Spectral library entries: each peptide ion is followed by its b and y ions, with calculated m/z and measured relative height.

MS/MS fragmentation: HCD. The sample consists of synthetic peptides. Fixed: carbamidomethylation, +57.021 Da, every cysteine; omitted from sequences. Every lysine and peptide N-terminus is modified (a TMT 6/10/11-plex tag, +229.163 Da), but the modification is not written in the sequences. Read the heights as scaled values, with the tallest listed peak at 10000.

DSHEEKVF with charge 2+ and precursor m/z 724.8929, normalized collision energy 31
345.197=3701 b1
432.229=2000 b2
552.798=400 y7++
569.288=1801 b3
592.819=7100 b6++
622.413=2400 y3
642.353=10000 b7++
698.331=2700 b4
751.455=3301 y4
827.373=2500 b5
880.498=2800 y5
1017.557=2400 y6
1104.589=5098 y7

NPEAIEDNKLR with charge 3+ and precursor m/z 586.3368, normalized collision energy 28
175.119=1500 y1
288.203=100 y2
323.234=300 y3++
344.213=2700 b1
380.256=10000 y4++
437.769=2300 y5++
502.290=200 y6++
558.832=100 y7++
570.308=800 b3
594.351=1700 y8++
641.346=900 b4
707.399=2900 y10++
735.404=600 b9++
754.430=300 b5
791.946=900 b10++
883.472=400 b6
998.499=1200 b7

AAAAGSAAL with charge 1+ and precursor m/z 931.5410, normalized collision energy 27
301.207=2100 b1
372.244=3601 b2
443.282=5898 b3
489.267=200 y6
514.319=6802 b4
560.304=200 y7
571.340=3201 b5
631.341=400 y8
658.372=5801 b6
729.409=8799 b7
800.446=10000 b8

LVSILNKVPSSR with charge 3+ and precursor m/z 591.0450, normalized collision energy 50
175.119=5601 y1
262.151=1100 y2
343.254=9399 b1
349.183=500 y3
442.323=6001 b2
446.236=6099 y4
529.355=10000 b3
545.304=1500 y5
565.348=200 y8++
613.915=700 b7++
642.439=3501 b4
665.406=200 y10++
714.940=100 y11++
755.523=1899 b5
869.566=1400 b6
902.562=400 y6
1016.605=700 y7
1129.689=700 y8
1242.773=200 y9
1329.805=500 y10
1428.874=200 y11

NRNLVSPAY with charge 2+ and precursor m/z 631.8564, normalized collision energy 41
182.081=6154 y1
253.118=4038 y2
344.213=2308 b1
350.171=7500 y3
364.224=10000 b4++
413.758=4038 b5++
437.203=1731 y4
457.274=6154 b6++
500.314=3077 b2
505.801=3654 b7++
541.319=2308 b8++
614.357=4231 b3
727.441=7500 b4
826.510=4808 b5
913.542=4231 b6

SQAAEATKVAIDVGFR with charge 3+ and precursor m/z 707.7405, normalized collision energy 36
175.119=1700 y1
317.202=800 b1
322.187=100 y2
379.209=300 y3
445.261=600 b2
478.277=7202 y4
516.298=600 b3
587.335=700 b4
593.304=300 y5
617.379=400 y9++
623.364=1300 b8++
667.903=300 y10++
672.898=1300 b9++
703.422=900 y11++
706.388=300 y6
708.417=10000 b10++
716.378=1000 b5
764.959=700 b11++
767.943=200 y12++
777.425=900 y7
787.415=400 b6
803.462=500 y13++
822.472=7500 b12++
838.980=500 y14++
872.006=600 b13++
876.494=700 y8
888.462=300 b7
900.517=1100 b14++
903.010=500 y15++
974.051=1200 b15++
1233.752=100 y9
1334.799=200 y10
1405.836=100 y11

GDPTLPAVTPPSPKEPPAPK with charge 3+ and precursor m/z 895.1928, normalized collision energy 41
287.192=700 b1
369.739=300 y5++
376.276=1100 y1
402.219=10000 b2
473.328=6499 y2
499.271=400 b3
544.366=1000 y3
600.319=3000 b4
641.418=1700 y4
661.416=1100 y8++
704.932=300 y9++
713.403=3899 b5
738.471=5000 y5
753.458=500 y10++
801.985=1100 y11++
810.456=300 b6
867.514=200 y6
881.493=1300 b7
980.561=600 b8
1081.609=400 b9
1321.824=200 y8

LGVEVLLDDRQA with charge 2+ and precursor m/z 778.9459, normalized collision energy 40
218.114=700 y2
343.254=3301 b1
374.215=7300 y3
400.276=4299 b2
489.242=10000 y4
499.344=2500 b3
604.269=600 y5
628.387=6499 b4
670.393=800 b10++
717.353=400 y6
727.455=4700 b5
830.437=400 y7
840.539=2400 b6
929.505=800 y8
953.623=500 b7
1058.548=400 y9
1068.650=900 b8
1157.616=100 y10
1183.677=400 b9
1214.638=900 y11

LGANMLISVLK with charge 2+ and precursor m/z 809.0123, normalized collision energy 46
343.254=3401 b1
376.276=4800 y1
400.276=3799 b2
471.313=3101 b3
489.360=3000 y2
585.356=10000 b4
588.428=800 y3
675.460=2000 y4
716.396=7202 b5
788.544=900 y5
829.480=3999 b6
901.628=200 y6
942.564=1400 b7
1029.596=900 b8

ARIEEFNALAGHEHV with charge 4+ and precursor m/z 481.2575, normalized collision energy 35
118.086=200 y1
255.145=1500 y2
261.127=300 y4++
289.638=300 y5++
325.156=300 y6++
350.221=200 b4++
384.188=500 y3
414.742=1600 b5++
488.277=2400 b6++
521.247=300 y4
545.298=10000 b7++
578.268=900 y5
580.817=5000 b8++
602.315=200 b14+++
637.359=500 b9++
649.305=1700 y6
672.877=100 b10++
701.388=300 b11++
762.389=200 y7
828.478=100 b5
834.439=100 b13++
975.546=200 b6
1089.589=300 b7
1160.626=200 b8

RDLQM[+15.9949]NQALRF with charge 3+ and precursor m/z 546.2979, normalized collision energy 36
166.086=2600 y1
193.639=700 b1++
251.153=6499 b2++
307.695=900 b3++
322.187=1600 y2
371.724=4099 b4++
386.271=300 b1
435.271=2500 y3
445.242=700 b5++
501.298=10000 b2
502.263=1600 b6++
506.309=5400 y4
566.293=3401 b7++
601.811=3000 b8++
614.382=3000 b3
634.367=4399 y5
658.353=1300 b9++
742.441=1200 b4
748.410=5298 y6
895.445=500 y7
1136.588=300 y9

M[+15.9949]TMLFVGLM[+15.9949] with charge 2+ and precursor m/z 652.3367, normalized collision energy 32
166.053=10000 y1
279.137=2300 y2
336.159=1500 y3
435.227=1899 y4
609.294=2300 b3
695.380=200 y6
722.378=5801 b4
869.446=6602 b5
968.515=3601 b6
1025.536=5298 b7
1138.620=1200 b8

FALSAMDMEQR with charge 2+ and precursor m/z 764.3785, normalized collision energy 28
175.119=2600 y1
303.178=7402 y2
377.239=3501 b1
432.220=200 y3
448.276=3101 b2
561.360=2800 b3
563.261=10000 y4
648.392=1400 b4
678.288=500 y5
719.429=1801 b5
809.328=600 y6
850.469=1300 b6
880.365=1100 y7
965.496=8398 b7
967.397=2300 y8
1080.481=1600 y9
1096.537=1200 b8
1151.518=2600 y10
1225.579=4099 b9
1353.638=1000 b10